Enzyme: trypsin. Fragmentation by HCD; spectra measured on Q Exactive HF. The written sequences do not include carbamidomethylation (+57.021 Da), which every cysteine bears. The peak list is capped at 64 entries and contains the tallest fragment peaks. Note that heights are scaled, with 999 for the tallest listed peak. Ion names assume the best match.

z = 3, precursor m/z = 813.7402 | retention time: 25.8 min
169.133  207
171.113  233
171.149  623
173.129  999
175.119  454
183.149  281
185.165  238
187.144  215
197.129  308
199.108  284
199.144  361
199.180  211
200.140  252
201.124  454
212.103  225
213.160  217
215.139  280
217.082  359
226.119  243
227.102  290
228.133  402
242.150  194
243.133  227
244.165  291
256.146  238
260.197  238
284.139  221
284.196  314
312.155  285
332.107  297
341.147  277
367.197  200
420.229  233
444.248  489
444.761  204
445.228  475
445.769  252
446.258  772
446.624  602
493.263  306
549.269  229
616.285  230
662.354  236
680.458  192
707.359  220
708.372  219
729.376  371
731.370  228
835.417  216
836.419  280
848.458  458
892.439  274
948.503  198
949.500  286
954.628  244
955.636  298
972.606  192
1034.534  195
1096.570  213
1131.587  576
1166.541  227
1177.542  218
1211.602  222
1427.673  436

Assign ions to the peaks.
260.20: y2
420.23: y3
549.27: y4
662.35: y5
848.46: y7
1034.53: y8
1131.59: y9
616.29: b5
729.38: b6
892.44: b7
1177.54: b10-H2O

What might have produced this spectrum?
M[+15.9949]FAHLLYTDSLPWSVLECIK (prob. 0.98)